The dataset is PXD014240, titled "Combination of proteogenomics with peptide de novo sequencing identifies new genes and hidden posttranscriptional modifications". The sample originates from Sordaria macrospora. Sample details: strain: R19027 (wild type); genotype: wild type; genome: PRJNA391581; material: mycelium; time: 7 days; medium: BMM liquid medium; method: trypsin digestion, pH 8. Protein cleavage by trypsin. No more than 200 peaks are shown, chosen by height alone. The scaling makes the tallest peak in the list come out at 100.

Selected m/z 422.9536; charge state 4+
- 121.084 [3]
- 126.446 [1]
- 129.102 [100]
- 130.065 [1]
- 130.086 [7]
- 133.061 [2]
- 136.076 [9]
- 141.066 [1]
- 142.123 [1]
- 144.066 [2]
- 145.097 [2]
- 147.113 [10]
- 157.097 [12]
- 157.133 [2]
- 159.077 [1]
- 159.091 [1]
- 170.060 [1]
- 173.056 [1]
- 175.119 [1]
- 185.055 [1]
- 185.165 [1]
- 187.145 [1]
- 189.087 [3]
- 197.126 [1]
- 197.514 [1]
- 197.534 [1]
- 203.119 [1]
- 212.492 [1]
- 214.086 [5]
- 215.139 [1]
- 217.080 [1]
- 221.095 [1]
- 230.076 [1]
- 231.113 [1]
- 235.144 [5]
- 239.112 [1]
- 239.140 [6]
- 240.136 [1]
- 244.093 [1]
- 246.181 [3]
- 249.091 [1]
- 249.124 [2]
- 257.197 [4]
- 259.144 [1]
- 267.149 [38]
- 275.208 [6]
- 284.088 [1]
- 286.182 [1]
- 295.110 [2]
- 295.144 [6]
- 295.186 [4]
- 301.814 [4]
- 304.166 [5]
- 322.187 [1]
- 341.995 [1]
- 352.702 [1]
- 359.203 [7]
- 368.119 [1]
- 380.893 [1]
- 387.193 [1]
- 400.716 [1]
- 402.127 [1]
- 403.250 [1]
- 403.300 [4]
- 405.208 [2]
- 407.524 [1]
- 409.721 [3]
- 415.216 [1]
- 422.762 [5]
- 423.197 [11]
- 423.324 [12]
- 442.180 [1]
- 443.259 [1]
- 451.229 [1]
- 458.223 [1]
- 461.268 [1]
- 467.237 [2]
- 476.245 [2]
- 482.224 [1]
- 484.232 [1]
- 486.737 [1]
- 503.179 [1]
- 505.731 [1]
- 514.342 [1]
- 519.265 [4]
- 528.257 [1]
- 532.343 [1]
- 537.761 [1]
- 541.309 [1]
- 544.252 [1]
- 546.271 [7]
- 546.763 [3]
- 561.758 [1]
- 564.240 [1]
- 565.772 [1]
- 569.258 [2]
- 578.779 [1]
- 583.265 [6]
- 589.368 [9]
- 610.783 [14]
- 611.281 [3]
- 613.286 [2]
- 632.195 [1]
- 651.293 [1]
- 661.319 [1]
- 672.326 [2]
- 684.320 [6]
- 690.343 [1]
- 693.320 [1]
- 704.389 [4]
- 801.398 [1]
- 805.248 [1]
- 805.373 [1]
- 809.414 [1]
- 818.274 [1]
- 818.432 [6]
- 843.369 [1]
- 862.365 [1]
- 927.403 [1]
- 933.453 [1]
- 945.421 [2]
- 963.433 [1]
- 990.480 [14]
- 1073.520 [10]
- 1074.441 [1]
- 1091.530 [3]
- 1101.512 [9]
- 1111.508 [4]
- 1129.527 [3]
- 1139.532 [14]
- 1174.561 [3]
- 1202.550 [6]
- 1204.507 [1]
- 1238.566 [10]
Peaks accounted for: 147.11 [y1] | 275.21 [y2] | 403.30 [y3] | 532.34 [y4] | 589.37 [y5] | 295.19 [y5 2+] | 197.13 [y5 3+] | 704.39 [y6] | 352.70 [y6 2+] | 818.43 [y7] | 409.72 [y7 2+] | 933.45 [y8] | 467.24 [y8 2+] | 990.48 [y9] | 1091.53 [y10] | 546.27 [y10 2+] | 1238.57 [y11] | 693.32 [y12 2+] | 157.10 [b2] | 304.17 [b3] | 451.23 [b4] | 130.09 [y1-NH3] | 257.20 [y2-H2O] | 514.34 [y4-H2O] | 286.18 [y5-H2O 2+] | 801.40 [y7-NH3] | 400.72 [y7-H2O 2+] | 458.22 [y8-H2O 2+] | 486.74 [y9-H2O 2+] | 1073.52 [y10-H2O] | 537.76 [y10-NH3 2+] | 1174.56 [y11-CH4SO] | 610.78 [y11-H2O 2+] | 661.32 [y12-CH4SO 2+] | 684.32 [y12-H2O 2+] | 129.10 [a2] | 141.07 [int TG-H2O] | 159.08 [int TG] | 173.06 [int GD] | 221.10 [int M[Oxidation]T-CO] | 230.08 [int DN] | 249.09 [int M[Oxidation]T] | 267.15 [int FF-CO] | 295.11 [int FM[Oxidation]] | 295.14 [int FF] | 402.13 [int GDND] | 442.18 [int FFM[Oxidation]] | 443.26 [int GEKK] | 611.28 [y11-H2O 2+ isotope]
Match: GVFFM[Oxidation]TGDNDGEKKK (almost certain, 99%)
Modifications: oxidation on M5; Monoisotopic mass: 1687.7876 Da; Share of listed intensity explained: 63%; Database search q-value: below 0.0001; Protein match: Ribokinase (SMACR_01807, A0A8S9A899); Species: Sordaria macrospora